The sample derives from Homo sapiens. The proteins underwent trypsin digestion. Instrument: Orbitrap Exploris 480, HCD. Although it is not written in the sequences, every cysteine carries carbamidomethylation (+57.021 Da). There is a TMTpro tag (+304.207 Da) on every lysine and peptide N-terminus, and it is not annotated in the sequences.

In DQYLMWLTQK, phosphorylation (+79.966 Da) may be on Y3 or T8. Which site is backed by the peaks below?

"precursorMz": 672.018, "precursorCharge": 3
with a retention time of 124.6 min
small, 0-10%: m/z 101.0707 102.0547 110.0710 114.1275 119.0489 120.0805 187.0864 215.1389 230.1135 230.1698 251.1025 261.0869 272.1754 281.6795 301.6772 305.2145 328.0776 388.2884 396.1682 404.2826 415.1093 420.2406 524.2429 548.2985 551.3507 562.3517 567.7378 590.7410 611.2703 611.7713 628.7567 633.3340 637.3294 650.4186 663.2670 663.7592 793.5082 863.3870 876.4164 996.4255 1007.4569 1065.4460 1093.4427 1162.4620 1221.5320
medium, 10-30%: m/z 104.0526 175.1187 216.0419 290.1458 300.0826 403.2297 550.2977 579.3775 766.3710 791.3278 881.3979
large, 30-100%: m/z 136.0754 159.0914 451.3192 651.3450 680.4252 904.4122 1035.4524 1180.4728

The peptide is DQY(ph)LMWLTQK; the site is Y3. The fragment evidence, y3+ at 680.4252, b4+ at 904.4122 and b5+ at 1035.4524, agrees with Y3 but not with T8.

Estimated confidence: 0.99
Assignments: 451.32 -> y1+; 579.38 -> y2+; 680.43 -> y3+; 793.51 -> y4+; 420.24 -> b1+; 548.30 -> b2+; 791.33 -> b3+; 904.41 -> b4+; 1035.45 -> b5+; 1221.53 -> b6+; 562.35 -> y2-NH3+; 281.68 -> y2-NH3++; 876.42 -> a4+; 1007.46 -> a5+; 215.14 -> int(LT); 230.11 -> int(TQ); 101.07 -> immonium Q; 104.05 -> immonium M; 136.08 -> immonium Y; 159.09 -> immonium W; 216.04 -> immonium Y(ph); 305.21 -> cleaved tag